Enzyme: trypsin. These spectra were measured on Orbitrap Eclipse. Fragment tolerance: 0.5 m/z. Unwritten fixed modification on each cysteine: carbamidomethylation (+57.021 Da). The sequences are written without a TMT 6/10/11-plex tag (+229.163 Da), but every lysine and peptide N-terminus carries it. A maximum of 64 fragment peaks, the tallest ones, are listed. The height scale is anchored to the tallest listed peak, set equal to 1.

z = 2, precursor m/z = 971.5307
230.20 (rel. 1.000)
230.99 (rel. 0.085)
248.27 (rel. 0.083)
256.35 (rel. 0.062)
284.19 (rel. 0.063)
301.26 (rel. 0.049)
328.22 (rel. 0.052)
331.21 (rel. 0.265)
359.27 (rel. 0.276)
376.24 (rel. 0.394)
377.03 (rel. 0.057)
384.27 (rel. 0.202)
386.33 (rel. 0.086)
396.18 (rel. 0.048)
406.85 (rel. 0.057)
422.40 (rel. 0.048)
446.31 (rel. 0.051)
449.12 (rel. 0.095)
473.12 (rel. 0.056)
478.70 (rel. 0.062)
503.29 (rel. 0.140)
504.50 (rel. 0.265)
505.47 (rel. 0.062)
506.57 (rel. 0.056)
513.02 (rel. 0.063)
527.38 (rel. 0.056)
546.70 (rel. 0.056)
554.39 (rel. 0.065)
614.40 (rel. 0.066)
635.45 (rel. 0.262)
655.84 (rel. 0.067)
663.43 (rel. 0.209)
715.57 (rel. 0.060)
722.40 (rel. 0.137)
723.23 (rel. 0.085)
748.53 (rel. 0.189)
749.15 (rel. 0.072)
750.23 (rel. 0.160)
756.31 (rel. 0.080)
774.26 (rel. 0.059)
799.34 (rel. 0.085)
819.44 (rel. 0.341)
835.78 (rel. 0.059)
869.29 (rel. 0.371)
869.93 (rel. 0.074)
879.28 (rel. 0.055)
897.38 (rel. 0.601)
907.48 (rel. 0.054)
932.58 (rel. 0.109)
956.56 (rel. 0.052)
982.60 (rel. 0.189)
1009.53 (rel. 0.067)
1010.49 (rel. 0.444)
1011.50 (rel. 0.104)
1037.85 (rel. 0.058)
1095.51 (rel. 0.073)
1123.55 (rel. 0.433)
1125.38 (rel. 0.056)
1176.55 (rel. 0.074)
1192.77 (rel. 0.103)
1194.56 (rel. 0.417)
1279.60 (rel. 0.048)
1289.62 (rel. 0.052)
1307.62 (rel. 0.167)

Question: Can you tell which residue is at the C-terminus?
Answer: Lysine, symbol K.

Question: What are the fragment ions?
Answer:
  376.24 y1 +K
  504.50 y2 +Q
  635.45 y3 +M
  748.53 y4 +L
  819.44 y5 +A
  932.58 y6 +L
  1192.77 y8 +FL
  749.15 y11^2 +GCS
  359.27 b1 +E
  446.31 b2 +S
  503.29 b3 +G
  663.43 b4 +C
  750.23 b5 +S
  897.38 b6 +F
  1010.49 b7 +L
  1123.55 b8 +L
  1194.56 b9 +A
  1307.62 b10 +L
  879.28 b6-H2O
  1176.55 b9-H2O
  1289.62 b10-H2O
  331.21 a1
  722.40 a5
  1095.51 a8
  505.47 y2 isotope
  1011.50 b7 isotope

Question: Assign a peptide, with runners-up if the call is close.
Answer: ESGCSFLLALMQK
Confidence in the match: near certain